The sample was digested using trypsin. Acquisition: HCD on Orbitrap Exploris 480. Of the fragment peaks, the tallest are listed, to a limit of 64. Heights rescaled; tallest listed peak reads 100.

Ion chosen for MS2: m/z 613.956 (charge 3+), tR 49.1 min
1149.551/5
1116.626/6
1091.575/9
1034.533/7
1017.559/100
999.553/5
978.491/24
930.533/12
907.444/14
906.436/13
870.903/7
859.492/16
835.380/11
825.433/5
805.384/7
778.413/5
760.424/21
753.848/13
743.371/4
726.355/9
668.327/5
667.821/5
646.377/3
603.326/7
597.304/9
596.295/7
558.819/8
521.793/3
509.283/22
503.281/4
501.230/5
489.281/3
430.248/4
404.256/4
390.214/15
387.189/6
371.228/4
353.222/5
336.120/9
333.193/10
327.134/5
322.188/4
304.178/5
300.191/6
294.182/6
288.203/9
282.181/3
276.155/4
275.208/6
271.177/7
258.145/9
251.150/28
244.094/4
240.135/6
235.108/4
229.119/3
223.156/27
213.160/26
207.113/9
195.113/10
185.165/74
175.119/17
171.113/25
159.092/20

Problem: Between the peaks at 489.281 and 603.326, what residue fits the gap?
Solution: For a gap of 114.045, the match is asparagine (N), with residue mass 114.043.

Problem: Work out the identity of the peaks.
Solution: {"333.193": "y2 +WK", "390.214": "y3 +G", "489.281": "y4 +V", "603.326": "y5 +N", "805.384": "y7 +SD", "906.436": "y8 +T", "1034.533": "y9 +K", "1149.551": "y10 +D", "667.821": "y12(2+) +AN", "753.848": "y14(2+) +GD", "835.380": "y15(2+) +Y", "870.903": "y16(2+) +A", "171.113": "b2 +VA", "159.092": "imm. W", "668.327": "y12(2+) iso1", "907.444": "y8 iso1"}

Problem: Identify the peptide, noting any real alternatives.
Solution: VAYGDANDKTSDNVGWK [99%]
Further peaks fit a co-eluting peptide: HLAEFGAVQEK, charge 2, m/z 614.82; its peaks: b2 251.150, y2 276.155, b3 322.188, y4 503.281, b7 726.355, y7 778.413, y9 978.491, y10 1091.575